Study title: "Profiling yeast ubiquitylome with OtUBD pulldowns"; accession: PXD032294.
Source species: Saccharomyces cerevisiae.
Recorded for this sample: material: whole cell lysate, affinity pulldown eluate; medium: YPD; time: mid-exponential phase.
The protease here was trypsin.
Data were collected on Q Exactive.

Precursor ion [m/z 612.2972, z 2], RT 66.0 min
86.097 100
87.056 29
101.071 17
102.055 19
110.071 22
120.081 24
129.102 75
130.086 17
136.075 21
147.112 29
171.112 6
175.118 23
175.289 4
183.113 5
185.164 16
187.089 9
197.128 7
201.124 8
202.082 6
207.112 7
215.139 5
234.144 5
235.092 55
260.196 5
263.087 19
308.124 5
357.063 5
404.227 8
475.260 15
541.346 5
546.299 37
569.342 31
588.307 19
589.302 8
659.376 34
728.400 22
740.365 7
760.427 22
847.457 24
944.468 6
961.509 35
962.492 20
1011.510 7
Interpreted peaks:
mz,ion
86.097,imm. L/I
87.056,imm. N
101.071,imm. Q
175.118,y1
197.128,int TL-H2O
202.082,int NS
215.139,int TL
235.092,a2
263.087,b2
404.227,y3
475.260,y4
546.299,y5
659.376,y6
760.427,y7
847.457,y8
944.468,y9-NH3
961.509,y9
Ranking:
- C(mmts)LNSTLAATQR (99%)
Formula: C48H86N16O17S2
Calculated mass: 1222.5798 Da
Bond coverage: 8 of 10
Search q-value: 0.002
Protein's organism: Saccharomyces cerevisiae
Neutral mass: 1222.580 Da
Residues whose order the peaks leave open: C1-L2, T9-Q10